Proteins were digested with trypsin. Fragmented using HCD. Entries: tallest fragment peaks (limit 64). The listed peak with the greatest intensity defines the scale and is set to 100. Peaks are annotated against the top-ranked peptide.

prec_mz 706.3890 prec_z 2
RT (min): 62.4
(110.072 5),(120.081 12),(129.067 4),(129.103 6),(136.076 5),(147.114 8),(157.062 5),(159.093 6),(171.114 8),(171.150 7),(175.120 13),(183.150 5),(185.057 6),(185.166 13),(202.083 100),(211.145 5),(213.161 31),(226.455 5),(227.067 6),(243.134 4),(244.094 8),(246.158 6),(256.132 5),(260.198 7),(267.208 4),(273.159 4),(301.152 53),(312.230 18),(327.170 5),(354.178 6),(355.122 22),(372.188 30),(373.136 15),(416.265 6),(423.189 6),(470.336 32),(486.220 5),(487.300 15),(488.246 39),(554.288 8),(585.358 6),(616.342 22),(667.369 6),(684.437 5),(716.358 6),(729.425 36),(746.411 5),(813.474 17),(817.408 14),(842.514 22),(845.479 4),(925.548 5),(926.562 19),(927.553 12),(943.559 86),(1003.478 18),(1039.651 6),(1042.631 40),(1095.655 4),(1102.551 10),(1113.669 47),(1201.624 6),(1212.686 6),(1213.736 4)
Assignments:
147.11: y1 +K
260.20: y2 +L
470.34: y4 +PI
585.36: y5 +D
684.44: y6 +V
813.47: y7 +E
926.56: y8 +L
1039.65: y9 +L
373.14: b3 +EDQ
486.22: b4 +L
129.10: y1-H2O
227.07: b2-H2O
355.12: b3-H2O
Best candidate: EDQLLEVDPILK
Certainty: 99%
Alternative assignments: n/a
PTMs: none
Elemental formula: C63H106N14O22
Share of listed intensity explained: 16%
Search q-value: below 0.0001
Measured neutral mass: 1410.763 Da
Stretches of unproven order: E1-Q3, P9-I10